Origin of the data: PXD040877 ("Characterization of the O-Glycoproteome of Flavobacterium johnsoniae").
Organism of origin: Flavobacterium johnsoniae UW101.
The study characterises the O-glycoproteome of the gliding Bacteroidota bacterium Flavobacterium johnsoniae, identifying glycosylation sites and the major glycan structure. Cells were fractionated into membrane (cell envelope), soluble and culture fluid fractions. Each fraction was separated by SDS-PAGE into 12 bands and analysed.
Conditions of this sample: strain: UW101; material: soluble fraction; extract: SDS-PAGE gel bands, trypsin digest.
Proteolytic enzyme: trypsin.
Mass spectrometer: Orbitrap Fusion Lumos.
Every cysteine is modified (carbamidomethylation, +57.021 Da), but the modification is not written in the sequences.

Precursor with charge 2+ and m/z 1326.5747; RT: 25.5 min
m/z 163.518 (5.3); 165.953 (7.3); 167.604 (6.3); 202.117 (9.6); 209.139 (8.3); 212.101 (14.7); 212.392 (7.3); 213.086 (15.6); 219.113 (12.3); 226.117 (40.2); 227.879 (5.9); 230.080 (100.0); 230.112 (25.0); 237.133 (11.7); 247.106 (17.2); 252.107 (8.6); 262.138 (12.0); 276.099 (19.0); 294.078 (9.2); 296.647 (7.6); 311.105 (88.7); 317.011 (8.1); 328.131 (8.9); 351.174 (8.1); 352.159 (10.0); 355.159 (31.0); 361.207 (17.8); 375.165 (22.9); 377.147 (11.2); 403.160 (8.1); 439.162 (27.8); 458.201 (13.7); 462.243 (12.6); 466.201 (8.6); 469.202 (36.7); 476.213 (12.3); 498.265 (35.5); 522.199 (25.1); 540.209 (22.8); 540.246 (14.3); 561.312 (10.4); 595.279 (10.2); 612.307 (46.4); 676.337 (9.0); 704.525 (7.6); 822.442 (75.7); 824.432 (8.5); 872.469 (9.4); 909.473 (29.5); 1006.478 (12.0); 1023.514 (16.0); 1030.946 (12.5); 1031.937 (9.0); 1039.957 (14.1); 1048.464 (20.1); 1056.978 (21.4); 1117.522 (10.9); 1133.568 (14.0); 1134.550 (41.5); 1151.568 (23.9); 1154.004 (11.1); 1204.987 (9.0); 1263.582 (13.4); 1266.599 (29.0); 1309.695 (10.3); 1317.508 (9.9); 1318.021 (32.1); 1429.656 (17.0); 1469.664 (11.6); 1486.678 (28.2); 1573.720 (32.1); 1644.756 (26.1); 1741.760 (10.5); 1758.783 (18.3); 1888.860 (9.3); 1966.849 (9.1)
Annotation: 262.138 = y2, 361.207 = y3, 498.265 = y4, 612.307 = y5, 822.442 = y7, 909.473 = y8, 1023.514 = y9, 1151.568 = y10, 1266.599 = y11, 1429.656 = y12, 1486.678 = y13, 1573.720 = y14, 1644.756 = y15, 1758.783 = y16, 1056.978 = y19^2+, 311.105 = b2, 439.162 = b3, 540.209 = b4, 595.279 = y5-NH3, 1133.568 = y10-H2O, 1134.550 = y10-NH3, 1469.664 = y13-NH3, 1741.760 = y16-NH3, 1048.464 = y19-NH3^2+, 247.106 = b2-CH4SO, 375.165 = b3-CH4SO, 476.213 = b4-CH4SO, 522.199 = b4-H2O, 202.117 = internal QT-CO, 209.139 = internal HV-CO, 212.101 = internal QT-H2O, 226.117 = internal PQ, 230.112 = internal QT, 237.133 = internal HV, 252.107 = internal NH, 276.099 = internal M(+15.99)Q, 351.174 = internal NHV, 352.159 = internal HVD, 355.159 = internal PQE, 377.147 = internal M(+15.99)QT, 462.243 = internal PINH, 466.201 = internal NHVD, 469.202 = internal PQEN, 561.312 = internal PINHV, 676.337 = internal PINHVD
Possible peptides:
1. YM(+15.99)QTPQENASGYDQNSPINHVDK [99%]
PTMs: oxidation on M2 | Formula: C111H166N32O42S | Organism: Flavobacterium johnsoniae | Measured neutral mass: 2651.135 Da | Residues the ladder does not order: Y1-M2, P5-E7, P17-I18, D22-K23